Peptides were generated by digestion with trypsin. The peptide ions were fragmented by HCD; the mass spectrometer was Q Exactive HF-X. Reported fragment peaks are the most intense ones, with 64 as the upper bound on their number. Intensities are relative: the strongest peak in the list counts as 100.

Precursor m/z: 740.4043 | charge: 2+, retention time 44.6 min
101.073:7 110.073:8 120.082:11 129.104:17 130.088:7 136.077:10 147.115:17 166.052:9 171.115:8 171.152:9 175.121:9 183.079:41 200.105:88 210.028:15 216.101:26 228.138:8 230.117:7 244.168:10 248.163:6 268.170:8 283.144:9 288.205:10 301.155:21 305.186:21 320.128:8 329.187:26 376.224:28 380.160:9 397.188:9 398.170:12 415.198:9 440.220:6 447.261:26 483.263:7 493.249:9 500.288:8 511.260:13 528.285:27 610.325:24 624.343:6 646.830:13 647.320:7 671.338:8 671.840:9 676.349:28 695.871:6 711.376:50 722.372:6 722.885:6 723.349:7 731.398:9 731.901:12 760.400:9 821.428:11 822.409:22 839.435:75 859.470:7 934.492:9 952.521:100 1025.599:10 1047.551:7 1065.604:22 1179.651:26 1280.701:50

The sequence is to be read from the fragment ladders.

Charge 2+ and m/z 740.4043 put the neutral mass of the precursor at 1478.794 Da.

Here is the y series, read from the C-terminus and starting from water plus a proton (19.018):
y1 147.115: +128.097 = K
y2 248.163: +101.048 = T
y3 305.186: +57.023 = G
y4 376.224: +71.038 = A
y5 447.261: +71.037 = A
y6 610.325: +163.064 = Y
y7 711.376: +101.051 = T
y8 839.435: +128.059 = Q
y9 952.521: +113.086 = L/I
y10 1065.604: +113.083 = L/I
y11 1179.651: +114.047 = N
y12 1280.701: +101.050 = T
Subtract the last y ion from the whole peptide (MH+): 199.10 = a gap that fits A + Q (order open)

From a start of one proton (1.007), the b ions read from the N-terminal end:
b2 200.105: +199.098 = a gap that fits A + Q (order open)
b3 301.155: +101.050 = T
b4 415.198: +114.043 = N
b5 528.285: +113.087 = L/I

That gives (199.098 Da)TNLLQTYAAGTK; these steps do not settle the rest. Leu and Ile weigh the same, so both are written L.

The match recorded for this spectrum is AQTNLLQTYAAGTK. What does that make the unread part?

AQ accounts for the 199.098 gap (calc. 199.096).
Calculated mass 1478.773 Da; observed 1478.794 Da.

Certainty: 99%
Marked peaks: 952.521 [y9]; 200.105 [b2]; 839.435 [y8]; 711.376 [y7]; 1280.701 [y12]; 183.079 [b2-NH3]; 376.224 [y4]; 528.285 [b5]; 1179.651 [y11]; 329.187 [int(TNL)]; 216.101 [int(TN)]; 447.261 [y5]; 610.325 [y6]; 1065.604 [y10]; 822.409 [y8-NH3]; 305.186 [y3]; 301.155 [b3]; 129.104 [y1-H2O]; 147.115 [y1]; 511.260 [b5-NH3]; 731.901 [prec-H2O 2+ isotope]; 398.170 [b4-NH3]; 821.428 [y8-H2O]; 136.077 [Imm-Y]; 283.144 [b3-H2O]; 731.398 [prec-H2O 2+]; 415.198 [b4]; 397.188 [b4-H2O]; 228.138 [int(NL)]; 500.288 [a5]; 230.117 [int(QT)]; 101.073 [Imm-Q]; 130.088 [y1-NH3]; 695.871 [y13-H2O 2+]; 624.343 [b6-NH3]; 248.163 [y2]